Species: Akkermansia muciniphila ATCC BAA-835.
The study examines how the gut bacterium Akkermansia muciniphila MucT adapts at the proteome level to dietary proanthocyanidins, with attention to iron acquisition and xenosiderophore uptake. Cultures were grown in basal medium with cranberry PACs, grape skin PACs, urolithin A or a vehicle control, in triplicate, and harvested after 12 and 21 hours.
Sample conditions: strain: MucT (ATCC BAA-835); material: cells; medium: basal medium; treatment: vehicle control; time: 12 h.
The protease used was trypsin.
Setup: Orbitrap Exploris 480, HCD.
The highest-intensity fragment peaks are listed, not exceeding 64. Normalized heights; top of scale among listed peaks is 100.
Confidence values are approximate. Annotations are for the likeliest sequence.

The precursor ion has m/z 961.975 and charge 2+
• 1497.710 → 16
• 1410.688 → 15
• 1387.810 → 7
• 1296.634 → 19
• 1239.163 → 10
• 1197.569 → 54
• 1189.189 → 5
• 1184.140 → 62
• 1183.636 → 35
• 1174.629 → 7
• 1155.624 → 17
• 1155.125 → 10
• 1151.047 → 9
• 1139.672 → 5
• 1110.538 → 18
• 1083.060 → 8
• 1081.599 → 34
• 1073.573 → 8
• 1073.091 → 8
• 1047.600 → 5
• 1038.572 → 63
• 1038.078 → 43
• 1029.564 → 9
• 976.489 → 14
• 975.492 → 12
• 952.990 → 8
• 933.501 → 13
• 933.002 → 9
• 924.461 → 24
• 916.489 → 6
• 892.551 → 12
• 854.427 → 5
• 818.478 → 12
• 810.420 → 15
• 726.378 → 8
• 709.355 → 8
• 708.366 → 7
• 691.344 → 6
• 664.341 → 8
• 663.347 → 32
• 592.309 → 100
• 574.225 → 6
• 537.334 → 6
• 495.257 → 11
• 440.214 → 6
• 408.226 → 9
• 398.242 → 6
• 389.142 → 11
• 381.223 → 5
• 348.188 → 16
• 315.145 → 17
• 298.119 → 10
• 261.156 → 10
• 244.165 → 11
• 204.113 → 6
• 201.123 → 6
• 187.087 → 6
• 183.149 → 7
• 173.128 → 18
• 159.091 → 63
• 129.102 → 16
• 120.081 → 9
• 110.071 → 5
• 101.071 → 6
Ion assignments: 261.156 y(3) | 348.188 y(4) | 495.257 y(5) | 592.309 y(6) | 663.347 y(7) | 810.420 y(8) | 924.461 y(9) | 1110.538 y(10) | 1197.569 y(11) | 1296.634 y(12) | 1410.688 y(13) | 1497.710 y(14) | 854.427 y(16)^2 | 726.378 b(8) | 129.102 y(1)-18 | 408.226 b(5)-18 | 708.366 b(8)-18 | 709.355 b(8)-17 | 173.128 internal LS-28 | 201.123 internal LS | 120.081 imm. F | 159.091 imm. W
Best match: GTGPLSNVSWNFAPFSGGK [99%]
Mods: none
Formula: C88H127N23O26
Calculated monoisotopic mass: 1921.9323 Da
Intensity explained: 46%
Taxon: Akkermansia muciniphila
Measured neutral mass: 1921.935 Da